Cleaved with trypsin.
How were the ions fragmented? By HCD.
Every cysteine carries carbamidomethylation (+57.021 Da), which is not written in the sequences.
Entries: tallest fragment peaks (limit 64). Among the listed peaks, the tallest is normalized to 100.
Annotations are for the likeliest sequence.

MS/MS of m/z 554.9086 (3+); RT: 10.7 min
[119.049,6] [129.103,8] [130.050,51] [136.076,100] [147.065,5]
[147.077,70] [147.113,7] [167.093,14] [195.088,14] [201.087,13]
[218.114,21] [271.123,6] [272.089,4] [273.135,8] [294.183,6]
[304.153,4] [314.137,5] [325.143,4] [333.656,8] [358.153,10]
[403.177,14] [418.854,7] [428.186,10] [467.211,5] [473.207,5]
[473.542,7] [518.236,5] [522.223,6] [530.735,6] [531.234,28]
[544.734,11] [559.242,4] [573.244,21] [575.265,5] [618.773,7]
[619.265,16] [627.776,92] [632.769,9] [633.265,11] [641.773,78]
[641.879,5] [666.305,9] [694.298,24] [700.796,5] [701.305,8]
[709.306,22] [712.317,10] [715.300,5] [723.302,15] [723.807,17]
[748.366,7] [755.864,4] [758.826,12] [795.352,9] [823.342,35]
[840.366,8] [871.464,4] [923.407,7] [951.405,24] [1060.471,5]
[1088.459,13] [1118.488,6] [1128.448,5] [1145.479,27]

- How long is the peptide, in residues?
  Number of residues: 13.

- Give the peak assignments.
  Y immonium 136.076; b10^2 641.773; y1 147.077; y1-NH3 130.050; b6 823.342; b4 531.234; b9 1145.479; b7 951.405; b5 694.298; b9^2 573.244; y2 218.114; b11^2+i 723.807; b11^2 723.302; b3 403.177; internal HG 195.088; internal HG-CO 167.093; b8 1088.459; y2-NH3 201.087; b12^2 758.826; b8^2 544.734; b10-NH3^2 633.265; y6 712.317; internal GHY 358.153; a5 666.305; b10-H2O^2 632.769; a6 795.352; a7 923.407; b2-NH3 271.123; b9-NH3 1128.448; a8 1060.471; y4 518.236

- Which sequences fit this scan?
  #1 MRDQYEQHGHYAQ (99%)

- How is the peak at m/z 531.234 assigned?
  m/z 531.234 is due to b4, that is, the first 4 residues (MRDQ), charge 1+.

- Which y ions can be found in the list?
  y1, y2, y4 and y6.